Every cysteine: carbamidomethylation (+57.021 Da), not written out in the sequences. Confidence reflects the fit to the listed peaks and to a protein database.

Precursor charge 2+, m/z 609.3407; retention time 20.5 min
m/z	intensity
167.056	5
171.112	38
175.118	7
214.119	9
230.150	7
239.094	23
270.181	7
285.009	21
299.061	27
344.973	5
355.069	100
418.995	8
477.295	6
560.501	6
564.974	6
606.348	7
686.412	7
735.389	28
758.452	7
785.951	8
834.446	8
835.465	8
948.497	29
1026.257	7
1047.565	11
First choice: VAVNVEETKTK (secure)
Modified residues: none
Elemental formula: C52H92N14O19
Precursor error: +0.4 ppm
Backbone bonds with an ion: 6 of 10
Order not shown by the fragments: V1-A2, T8-K11
Fragment assignments: b2+ = 171.11, y2-H2O+ = 230.15, b3+ = 270.18, y4+ = 477.30, y5+ = 606.35, y6+ = 735.39, y7+ = 834.45, y8+ = 948.50, y9+ = 1047.57

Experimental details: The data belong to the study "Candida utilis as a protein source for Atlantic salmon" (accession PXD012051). The sample material stems from Salmo salar. Recorded for this sample: material: blood plasma. Digested with trypsin. MS instrument: Q Exactive.